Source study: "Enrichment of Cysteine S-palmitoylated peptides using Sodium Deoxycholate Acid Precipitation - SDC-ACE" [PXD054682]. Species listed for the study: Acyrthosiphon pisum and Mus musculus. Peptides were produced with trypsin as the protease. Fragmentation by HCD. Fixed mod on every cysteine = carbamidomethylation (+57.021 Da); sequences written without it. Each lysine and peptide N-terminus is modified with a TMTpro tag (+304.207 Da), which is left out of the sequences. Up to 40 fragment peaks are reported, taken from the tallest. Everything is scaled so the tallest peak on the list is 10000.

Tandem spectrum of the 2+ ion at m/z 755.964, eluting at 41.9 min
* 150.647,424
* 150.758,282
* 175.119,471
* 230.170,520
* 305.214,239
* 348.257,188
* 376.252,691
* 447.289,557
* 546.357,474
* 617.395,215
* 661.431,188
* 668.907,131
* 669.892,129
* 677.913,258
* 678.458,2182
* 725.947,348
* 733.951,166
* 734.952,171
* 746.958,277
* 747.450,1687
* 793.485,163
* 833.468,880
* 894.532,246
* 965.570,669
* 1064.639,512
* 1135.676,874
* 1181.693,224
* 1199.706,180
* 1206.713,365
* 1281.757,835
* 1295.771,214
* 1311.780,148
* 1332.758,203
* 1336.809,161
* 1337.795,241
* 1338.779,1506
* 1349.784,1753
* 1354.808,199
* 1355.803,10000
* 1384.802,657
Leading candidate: AAVATDAKR, 99%
PTMs: only the fixed ones | Molecular formula: C53[13C]14H117N15[15N]4O19 | Monoisotopic mass: 1509.9124 Da | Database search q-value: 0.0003 | From protein: Glutathione hydrolase 1 proenzyme (Ggt1, Q60928) | Measured neutral mass: 1509.913 Da
Assigned peaks:
175.119 → y1
305.214 → cleaved tag
348.257 → a1
376.252 → b1
447.289 → b2
546.357 → b3
617.395 → b4
661.431 → y3-NH3
668.907 → b8++
678.458 → y3
746.958 → precursor-H2O++
747.450 → precursor-NH3++
793.485 → y4
833.468 → b6
894.532 → y5
965.570 → y6
1064.639 → y7
1135.676 → y8
1336.809 → b8